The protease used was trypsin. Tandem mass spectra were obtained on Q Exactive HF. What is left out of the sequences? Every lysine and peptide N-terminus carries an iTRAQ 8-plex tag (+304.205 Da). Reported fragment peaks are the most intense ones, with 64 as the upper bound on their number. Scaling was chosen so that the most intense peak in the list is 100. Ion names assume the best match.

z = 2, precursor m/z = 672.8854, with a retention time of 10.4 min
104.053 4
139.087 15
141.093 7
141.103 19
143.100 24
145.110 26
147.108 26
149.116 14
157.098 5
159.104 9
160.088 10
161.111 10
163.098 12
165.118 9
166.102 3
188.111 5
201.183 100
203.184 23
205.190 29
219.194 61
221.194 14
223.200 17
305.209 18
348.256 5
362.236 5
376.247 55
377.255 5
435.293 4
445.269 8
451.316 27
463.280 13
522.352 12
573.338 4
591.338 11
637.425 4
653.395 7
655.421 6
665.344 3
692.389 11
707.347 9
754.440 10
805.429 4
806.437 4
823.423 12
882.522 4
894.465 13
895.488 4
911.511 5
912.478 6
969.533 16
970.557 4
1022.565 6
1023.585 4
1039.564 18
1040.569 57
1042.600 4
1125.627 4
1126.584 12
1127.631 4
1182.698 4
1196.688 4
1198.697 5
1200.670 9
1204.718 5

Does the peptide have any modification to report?
No, none.

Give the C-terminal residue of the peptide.
Lysine [K].

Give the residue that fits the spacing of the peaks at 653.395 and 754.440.
The spacing comes out at 101.045. That corresponds to threonine (T), residue mass 101.048.

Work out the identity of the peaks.
104.053 = immonium M, 305.209 = tag ion, 348.256 = a(1), 376.247 = b(1), 435.293 = a(2), 445.269 = b(2)-H2O, 451.316 = y(1), 463.280 = b(2), 522.352 = y(2), 591.338 = b(3), 653.395 = y(3), 692.389 = b(4), 754.440 = y(4), 823.423 = b(5), 894.465 = b(6), 969.533 = y(6)

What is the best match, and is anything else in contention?
ASQTMAK
Match probability: 90%